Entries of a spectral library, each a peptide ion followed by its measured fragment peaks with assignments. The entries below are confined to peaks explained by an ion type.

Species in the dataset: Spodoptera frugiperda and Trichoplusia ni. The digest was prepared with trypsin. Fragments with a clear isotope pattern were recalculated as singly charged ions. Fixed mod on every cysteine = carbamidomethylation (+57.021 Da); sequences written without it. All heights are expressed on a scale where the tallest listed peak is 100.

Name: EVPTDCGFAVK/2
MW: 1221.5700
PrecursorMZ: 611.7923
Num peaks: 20
120.0810 42 immonium F
129.1024 47 y1-H2O
130.0865 31 y1-NH3
147.1129 52 y1
201.1235 100 a2
211.1070 9 b2-H2O
229.1156 11 b2
246.1814 11 y2
296.1241 9 internal PTD-H2O
314.1349 16 internal PTD
317.2186 11 y3
365.1281 13 internal CGF
436.1639 10 internal CGFA
521.3100 7 y5
531.1869 5 internal PTDCG
678.2552 11 internal PTDCGF
681.3395 25 y6
796.3651 40 y7
897.4128 55 y8
994.4658 87 y9
Match confidence: 0.99

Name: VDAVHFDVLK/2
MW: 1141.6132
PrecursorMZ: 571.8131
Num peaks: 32
110.0716 71 immonium H
120.0810 24 immonium F
129.1024 57 y1-H2O
130.0864 63 y1-NH3
147.1128 80 y1
187.0719 7 internal DA
187.1077 23 a2
215.1027 82 b2
237.1353 10 internal VH
258.1446 7 a3
260.1970 28 y2
285.1342 17 internal HF
286.1396 67 b3
308.1723 13 internal AVH
359.2661 15 y3
362.1708 14 internal FDV
400.1615 36 internal HFD
423.1977 13 internal DAVH
474.2925 16 y4
494.2737 10 a5
499.2301 44 internal VHFD
522.2716 24 b5
621.3609 34 y5
641.3389 6 a6
669.3359 20 b6
758.4197 100 y6
784.3610 59 b7
855.4368 9 a8
857.4895 19 y7
883.4301 20 b8
928.5269 9 y8
1043.5522 11 y9
Match confidence: 0.99

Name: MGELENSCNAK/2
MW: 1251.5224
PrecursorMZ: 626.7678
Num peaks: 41
129.1024 32 y1-H2O
130.0864 13 y1-NH3
133.0431 7 immonium C(cam)
147.1129 22 y1
159.0766 9 internal GE-CO
161.0744 21 a2
187.0715 39 internal GE
189.0693 100 b2
202.0821 4 internal NS
215.1390 23 internal EL-CO
218.1498 14 y2
225.1225 7 internal EL-H2O
226.0822 5 internal EN-H2O
243.1338 23 internal EL
244.0921 6 internal EN
248.0698 7 internal SC
275.0807 7 internal CN
290.1163 12 a3
300.1549 22 internal GEL
315.1661 13 y3-NH3
318.1117 96 b3
332.1932 27 y3
346.1179 6 internal CNA
357.1752 5 internal LEN
362.1130 9 internal NSC
403.2008 6 a4
431.1945 5 b4
433.1502 6 internal SCNA
475.1978 9 y4-NH3
492.2236 28 y4
562.2294 6 y5-NH3
579.2556 40 y5
693.2978 67 y6
804.3298 15 y7-H2O
805.3120 11 y7-NH3
822.3403 65 y7
918.3977 6 y8-NH3
935.4250 47 y8
1064.4669 7 y9
1104.4598 8 y10-NH3
1121.4890 32 y10
Match confidence: 0.99